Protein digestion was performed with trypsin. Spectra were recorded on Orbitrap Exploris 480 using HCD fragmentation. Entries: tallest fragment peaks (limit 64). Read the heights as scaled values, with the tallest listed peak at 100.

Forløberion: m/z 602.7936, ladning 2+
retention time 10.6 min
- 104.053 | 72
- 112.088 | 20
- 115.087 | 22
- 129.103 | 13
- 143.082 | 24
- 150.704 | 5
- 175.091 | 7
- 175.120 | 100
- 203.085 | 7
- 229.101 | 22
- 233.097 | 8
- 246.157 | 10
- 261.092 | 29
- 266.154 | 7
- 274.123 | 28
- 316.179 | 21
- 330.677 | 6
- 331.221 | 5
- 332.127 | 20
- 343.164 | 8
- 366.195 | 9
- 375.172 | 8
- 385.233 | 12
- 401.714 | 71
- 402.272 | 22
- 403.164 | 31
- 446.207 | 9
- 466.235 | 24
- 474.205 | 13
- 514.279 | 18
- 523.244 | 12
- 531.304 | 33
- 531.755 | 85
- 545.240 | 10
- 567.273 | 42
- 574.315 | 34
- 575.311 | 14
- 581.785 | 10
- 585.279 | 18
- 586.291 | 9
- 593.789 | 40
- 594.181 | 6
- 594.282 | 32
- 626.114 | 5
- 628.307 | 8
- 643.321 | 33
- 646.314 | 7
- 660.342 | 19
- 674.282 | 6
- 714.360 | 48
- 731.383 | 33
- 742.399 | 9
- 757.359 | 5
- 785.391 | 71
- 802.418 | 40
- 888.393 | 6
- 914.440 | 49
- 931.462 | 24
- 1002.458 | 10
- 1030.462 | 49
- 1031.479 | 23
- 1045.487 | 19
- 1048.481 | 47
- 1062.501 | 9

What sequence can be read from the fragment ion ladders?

Taking the precursor at m/z 602.7936 with its charge of 2+, we get a neutral mass of 1203.573 Da.

From a start of water plus a proton (19.018), the y ions read from the C-terminal end:
y1 175.120: +156.102 = R
y2 331.221: +156.101 = R
y4 531.304: +200.083 = a gap consistent with A + E
y5 660.342: +129.038 = E
y6 731.383: +71.041 = A
y7 802.418: +71.035 = A
y8 931.462: +129.044 = E
y9 1062.501: +131.039 = M
Going from the last y ion to the whole peptide (MH+): 142.08 = tentatively A + A

The b-ion series, read from the N-terminus, with a start of 1.007 (one proton):
b2 143.082: +142.075 = tentatively A + A
b3 274.123: +131.041 = M
b4 403.164: +129.041 = E
b5 474.205: +71.041 = A
b6 545.240: +71.035 = A
b7 674.282: +129.042 = E
b? 1030.462: +356.180 = an unresolved gap
What is left from the last b ion to MH+ less water: 156.11 = R

Combined: [142.075]MEAAE[200.083]RR. These steps give only the mass of each gap.

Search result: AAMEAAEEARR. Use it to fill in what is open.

Gap 142.075 -> AA (142.074)
Gap 200.083 -> EA (200.080)
The whole peptide comes to 1203.567 Da, against 1203.573 measured.

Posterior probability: 99%
Fragment annotation: 175.120 y(1), 531.755 y(9)(2+), 104.053 imm(M), 785.391 y(7)-NH3, 401.714 y(7)(2+), 1030.462 b(10), 914.440 y(8)-NH3, 714.360 y(6)-NH3, 567.273 y(10)(2+), 802.418 y(7), 593.789 precursor-H2O(2+), 643.321 y(5)-NH3, 731.383 y(6), 531.304 y(4), 594.282 precursor-NH3(2+), 403.164 b(4), 261.092 internal-ME, 274.123 b(3), 143.082 b(2), 466.235 y(8)(2+), 931.462 y(8), 115.087 a(2), 332.127 internal-AME, 112.088 imm(R-NH3), 660.342 y(5), 1045.487 y(9)-NH3, 514.279 y(4)-NH3, 474.205 b(5), 523.244 y(9)-NH3(2+), 385.233 y(3)-NH3, 545.240 b(6), 1062.501 y(9), 366.195 y(6)(2+), 446.207 a(5), 375.172 a(4), 233.097 internal-ME-CO, 203.085 internal-AM, 175.091 internal-AM-CO, 674.282 b(7), 330.677 y(5)(2+), 331.221 y(2)